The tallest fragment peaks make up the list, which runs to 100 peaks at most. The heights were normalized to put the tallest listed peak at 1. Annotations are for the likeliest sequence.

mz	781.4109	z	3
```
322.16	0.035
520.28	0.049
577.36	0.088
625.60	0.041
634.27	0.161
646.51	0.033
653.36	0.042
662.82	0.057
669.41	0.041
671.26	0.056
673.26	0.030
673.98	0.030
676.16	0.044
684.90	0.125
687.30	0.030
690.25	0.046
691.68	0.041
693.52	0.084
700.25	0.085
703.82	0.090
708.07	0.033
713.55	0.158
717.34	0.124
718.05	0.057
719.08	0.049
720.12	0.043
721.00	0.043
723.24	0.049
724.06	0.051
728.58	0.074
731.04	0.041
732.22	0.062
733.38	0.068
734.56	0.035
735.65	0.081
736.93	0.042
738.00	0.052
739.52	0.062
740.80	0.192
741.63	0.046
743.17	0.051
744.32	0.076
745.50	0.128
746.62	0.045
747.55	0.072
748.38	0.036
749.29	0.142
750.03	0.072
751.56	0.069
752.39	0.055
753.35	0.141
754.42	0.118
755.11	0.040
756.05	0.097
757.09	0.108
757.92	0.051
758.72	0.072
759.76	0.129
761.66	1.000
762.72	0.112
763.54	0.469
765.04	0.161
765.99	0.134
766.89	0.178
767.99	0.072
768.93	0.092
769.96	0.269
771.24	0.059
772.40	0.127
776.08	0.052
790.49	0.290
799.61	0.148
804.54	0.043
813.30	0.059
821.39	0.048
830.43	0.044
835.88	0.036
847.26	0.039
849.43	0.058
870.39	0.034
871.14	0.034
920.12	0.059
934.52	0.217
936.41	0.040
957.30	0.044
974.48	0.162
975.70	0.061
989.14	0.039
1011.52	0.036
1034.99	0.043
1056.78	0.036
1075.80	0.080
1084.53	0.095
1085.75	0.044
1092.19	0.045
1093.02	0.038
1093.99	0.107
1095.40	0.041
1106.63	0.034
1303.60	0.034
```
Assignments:
y6+	717.34
y7+	830.43
y9+	974.48
y12+	1303.60
y14++	745.50
b8++	577.36
b9++	634.27
b10++	684.90
b11++	713.55
b12++	757.09
b18++	1084.53
y6-NH3+	700.25
Top candidate: (+229.16)-RPC(+57.02)LPSVNNTGSINTNNVR
Confidence in the match: high, 99%
Alternative assignments: -
Elemental formula: C93[13C]4H165N32[15N]O32S
Theoretical neutral mass: 2341.2124 Da
Precursor error: -0.6 ppm
Intensity explained: 15%
Species: Saccharomyces cerevisiae

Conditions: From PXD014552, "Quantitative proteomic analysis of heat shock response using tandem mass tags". This one is from Saccharomyces cerevisiae. Experimental condition: run type: fraction series; method: TMT 2-plex, multinotch SPS-MS3, Orbitrap Fusion; fraction: super-fraction 3. Fragment masses are of low resolution, good to about 0.5 m/z.